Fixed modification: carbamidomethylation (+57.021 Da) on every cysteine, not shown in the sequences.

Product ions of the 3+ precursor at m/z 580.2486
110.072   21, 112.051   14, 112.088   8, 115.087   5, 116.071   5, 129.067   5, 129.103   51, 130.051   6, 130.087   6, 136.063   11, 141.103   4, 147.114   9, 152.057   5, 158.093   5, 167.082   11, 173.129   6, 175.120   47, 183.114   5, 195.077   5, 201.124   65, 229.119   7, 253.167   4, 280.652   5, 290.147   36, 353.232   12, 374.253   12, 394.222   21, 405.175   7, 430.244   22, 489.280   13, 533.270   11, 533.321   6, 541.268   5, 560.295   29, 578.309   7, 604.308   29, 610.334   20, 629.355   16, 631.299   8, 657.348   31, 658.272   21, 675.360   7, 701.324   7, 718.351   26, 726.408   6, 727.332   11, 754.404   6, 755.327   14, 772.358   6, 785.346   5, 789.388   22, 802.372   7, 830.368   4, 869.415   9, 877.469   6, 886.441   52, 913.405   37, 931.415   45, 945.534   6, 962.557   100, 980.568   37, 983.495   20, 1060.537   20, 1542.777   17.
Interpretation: GPRT(+79.97)PS(+79.97)PPANAKDDR
Confidence in the match: 0.99
Mods: phosphorylation on T4 and phosphorylation on S6 | Calculated monoisotopic mass: 1737.7237 Da | Cleavages seen: 9 of 14 | Protein match: C3H1-type domain-containing protein (A0A913XLN1) | Precursor neutral mass: 1737.724 Da
Annotation: immonium R-NH3 (112.088) | y1-NH3 (158.093) | y1 (175.120) | y2 (290.147) | b4-H3PO4 (394.222) | y3 (405.175) | y4 (533.270) | y5 (604.308) | b6-H3PO4 (658.272) | y6-NH3 (701.324) | y6 (718.351) | b7-H3PO4 (755.327) | y7-NH3 (772.358) | y7 (789.388) | y8-NH3 (869.415) | y8 (886.441) | y9 (983.495)

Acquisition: Sample: Exaiptasia diaphana. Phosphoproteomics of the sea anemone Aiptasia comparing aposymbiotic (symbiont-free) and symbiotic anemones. Experimental condition: material: whole anemones; extract: TiO2 phosphopeptide enrichment after high pH fractionation. Enzyme: trypsin. The peak lists were processed by MaxQuant, which moves fragments of known charge to their 1+ m/z.